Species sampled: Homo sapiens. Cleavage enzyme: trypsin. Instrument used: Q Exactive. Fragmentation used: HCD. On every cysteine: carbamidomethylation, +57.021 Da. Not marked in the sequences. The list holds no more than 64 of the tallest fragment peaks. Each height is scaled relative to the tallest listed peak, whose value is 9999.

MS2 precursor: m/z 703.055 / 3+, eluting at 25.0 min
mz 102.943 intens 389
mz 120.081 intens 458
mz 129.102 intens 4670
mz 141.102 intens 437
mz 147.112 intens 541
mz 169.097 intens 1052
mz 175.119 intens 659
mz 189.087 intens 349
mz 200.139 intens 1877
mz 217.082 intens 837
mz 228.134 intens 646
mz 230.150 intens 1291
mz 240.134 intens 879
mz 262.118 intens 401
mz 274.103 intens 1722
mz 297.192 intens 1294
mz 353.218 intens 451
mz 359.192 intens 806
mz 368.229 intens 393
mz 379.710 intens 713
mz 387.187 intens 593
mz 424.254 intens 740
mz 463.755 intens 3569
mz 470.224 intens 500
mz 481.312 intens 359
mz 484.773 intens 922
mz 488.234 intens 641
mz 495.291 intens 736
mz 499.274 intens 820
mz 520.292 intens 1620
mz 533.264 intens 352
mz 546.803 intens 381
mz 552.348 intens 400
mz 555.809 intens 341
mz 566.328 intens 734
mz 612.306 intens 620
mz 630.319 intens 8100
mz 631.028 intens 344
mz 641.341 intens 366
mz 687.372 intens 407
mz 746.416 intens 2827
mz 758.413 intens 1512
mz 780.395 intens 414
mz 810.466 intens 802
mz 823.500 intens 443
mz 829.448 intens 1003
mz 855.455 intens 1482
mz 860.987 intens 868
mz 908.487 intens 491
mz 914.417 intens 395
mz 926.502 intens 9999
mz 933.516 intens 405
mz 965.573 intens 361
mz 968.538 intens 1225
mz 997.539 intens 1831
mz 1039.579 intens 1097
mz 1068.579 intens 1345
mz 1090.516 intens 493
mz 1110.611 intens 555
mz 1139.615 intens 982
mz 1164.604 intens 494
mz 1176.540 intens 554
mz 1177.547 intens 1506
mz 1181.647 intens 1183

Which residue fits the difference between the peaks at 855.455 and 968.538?
The spacing comes out at 113.083. That corresponds to leucine or isoleucine (L/I), residue mass 113.084.

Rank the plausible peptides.
1. TN[+0.9840]GLTKPAALAAAPAKPGGAGGSK (confident)

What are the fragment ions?
129.10 = y1-18; 141.10 = int(PA-28); 147.11 = y1; 169.10 = int(PA); 189.09 = a2; 200.14 = int(AK); 217.08 = b2; 230.15 = int(TK); 240.13 = int(PAA); 274.10 = b3; 297.19 = int(KPA); 353.22 = int(PAAL); 359.19 = a4; 368.23 = int(KPAA); 379.71 = y9^2; 387.19 = b4; 424.25 = int(PAALA); 463.76 = y11^2; 470.22 = b5-18; 484.77 = b10^2; 488.23 = b5; 495.29 = int(PAALAA); 499.27 = y12^2; 520.29 = b11^2; 533.26 = y7; 546.80 = b12-18^2; 555.81 = b12^2; 612.31 = y8-18; 630.32 = y8; 631.03 = y22^3; 746.42 = y18^2; 758.41 = y9; 810.47 = y19^2; 829.45 = y10; 855.46 = b9; 860.99 = y20^2; 908.49 = y11-18; 926.50 = y11; 968.54 = b10; 997.54 = y12; 1039.58 = b11; 1068.58 = y13; 1110.61 = b12; 1139.62 = y14; 1181.65 = b13